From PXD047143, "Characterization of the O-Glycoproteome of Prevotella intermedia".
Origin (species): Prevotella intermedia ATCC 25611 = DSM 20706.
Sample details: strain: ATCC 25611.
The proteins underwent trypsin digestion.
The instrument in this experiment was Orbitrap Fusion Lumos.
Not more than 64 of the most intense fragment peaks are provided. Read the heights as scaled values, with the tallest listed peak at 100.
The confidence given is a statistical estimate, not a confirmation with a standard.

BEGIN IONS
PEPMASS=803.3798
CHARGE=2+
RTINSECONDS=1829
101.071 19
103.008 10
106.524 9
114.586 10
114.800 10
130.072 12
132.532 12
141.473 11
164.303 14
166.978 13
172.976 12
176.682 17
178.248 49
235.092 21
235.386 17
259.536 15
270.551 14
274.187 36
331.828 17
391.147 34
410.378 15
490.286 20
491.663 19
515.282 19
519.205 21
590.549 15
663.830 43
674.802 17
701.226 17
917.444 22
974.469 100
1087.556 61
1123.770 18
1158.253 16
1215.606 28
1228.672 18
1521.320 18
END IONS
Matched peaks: 101.07 Q immonium; 235.09 a2; 274.19 y2; 391.15 b3; 519.21 b4; 663.83 y11-17(2+); 917.44 y7; 974.47 y8; 1087.56 y9; 1215.61 y10
Sequence: MMQQLGHETFEVR, probability 90%
Chemical formula: C68H108N20O21S2; Bonds covered: 5 of 12; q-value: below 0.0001; From protein: Pyridoxal 5'-phosphate synthase subunit PdxT (pdxT, A0A2D3L6E1); Residues: 18-30; Organism: Prevotella intermedia; Observed mass: 1604.745 Da; Order taken from the database: M1-Q3, H7-E11, V12-R13